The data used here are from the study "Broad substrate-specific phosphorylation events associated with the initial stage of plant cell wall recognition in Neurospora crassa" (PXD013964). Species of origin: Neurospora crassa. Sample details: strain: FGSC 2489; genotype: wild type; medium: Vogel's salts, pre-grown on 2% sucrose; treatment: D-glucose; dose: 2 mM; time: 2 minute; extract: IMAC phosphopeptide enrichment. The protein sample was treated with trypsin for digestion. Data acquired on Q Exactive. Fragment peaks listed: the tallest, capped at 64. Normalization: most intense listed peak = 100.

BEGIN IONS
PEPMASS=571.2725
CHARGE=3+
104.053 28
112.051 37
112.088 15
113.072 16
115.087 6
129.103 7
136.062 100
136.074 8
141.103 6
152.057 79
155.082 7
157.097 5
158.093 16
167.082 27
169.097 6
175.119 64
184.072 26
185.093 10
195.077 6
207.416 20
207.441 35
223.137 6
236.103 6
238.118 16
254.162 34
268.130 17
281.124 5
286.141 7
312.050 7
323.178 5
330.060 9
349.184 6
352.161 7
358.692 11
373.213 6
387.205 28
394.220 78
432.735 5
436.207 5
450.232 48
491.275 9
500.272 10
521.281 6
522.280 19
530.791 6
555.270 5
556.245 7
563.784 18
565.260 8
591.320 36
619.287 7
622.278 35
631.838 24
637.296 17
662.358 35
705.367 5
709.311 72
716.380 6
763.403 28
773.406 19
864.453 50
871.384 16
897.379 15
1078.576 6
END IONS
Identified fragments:
y1 +R 175.119
y5 591.320
y6 +A 662.358
y7 +T 763.403
y8 +T 864.453
y8 2+ 432.735
y10 +TI 1078.576
y12 2+ +PS 631.838
y1-NH3 158.093
y10-H2O 2+ 530.791
b2-H3PO4 184.072
b3-H3PO4 281.124
b4-H3PO4 352.161
b7-H3PO4 637.296
internal PST-H2O 268.130
internal PST 286.141
internal PSTIT 500.272
R-NH3 immonium 112.088
Candidate sequences:
1. NS[Phospho]PAPSTITTASSNKR [99%]
Modified residues: phosphorylation on S2 | Precursor mass error: +1.1 ppm | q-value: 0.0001 | Taxon: Neurospora crassa | Order taken from the database: N1-A4, P5-S6, T7-I8, S12-K15